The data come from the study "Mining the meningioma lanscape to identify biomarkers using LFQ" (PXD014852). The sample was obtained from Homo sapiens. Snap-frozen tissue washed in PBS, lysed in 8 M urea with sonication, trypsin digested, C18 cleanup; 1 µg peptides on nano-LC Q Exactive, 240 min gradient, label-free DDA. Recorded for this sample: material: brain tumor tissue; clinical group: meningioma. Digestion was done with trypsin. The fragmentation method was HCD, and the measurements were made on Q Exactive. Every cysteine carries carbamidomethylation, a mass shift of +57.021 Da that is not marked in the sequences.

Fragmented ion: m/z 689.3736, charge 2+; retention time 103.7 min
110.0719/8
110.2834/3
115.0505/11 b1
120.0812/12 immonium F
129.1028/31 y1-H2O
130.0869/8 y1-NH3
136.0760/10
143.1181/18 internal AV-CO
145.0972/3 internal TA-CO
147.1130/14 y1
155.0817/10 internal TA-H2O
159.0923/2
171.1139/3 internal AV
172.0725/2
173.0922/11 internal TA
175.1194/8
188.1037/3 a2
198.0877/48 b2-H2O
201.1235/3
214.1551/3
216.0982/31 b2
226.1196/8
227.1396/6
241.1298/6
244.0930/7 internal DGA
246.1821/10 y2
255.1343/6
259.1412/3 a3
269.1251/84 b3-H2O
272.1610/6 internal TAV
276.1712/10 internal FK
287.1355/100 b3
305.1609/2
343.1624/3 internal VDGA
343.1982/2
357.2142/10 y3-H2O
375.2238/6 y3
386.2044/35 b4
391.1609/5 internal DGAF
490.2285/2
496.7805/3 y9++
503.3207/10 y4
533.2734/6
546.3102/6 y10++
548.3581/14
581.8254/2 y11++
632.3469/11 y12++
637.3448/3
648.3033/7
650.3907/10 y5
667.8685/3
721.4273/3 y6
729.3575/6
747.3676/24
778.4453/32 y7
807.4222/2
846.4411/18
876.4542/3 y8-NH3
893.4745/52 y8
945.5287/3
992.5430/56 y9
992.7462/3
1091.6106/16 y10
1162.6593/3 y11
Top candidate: (+43.01)-ATAVVDGAFKEVK, 0.90
Precursor mass error: +1.9 ppm
Taxon: Homo sapiens
Measured neutral mass: 1376.733 Da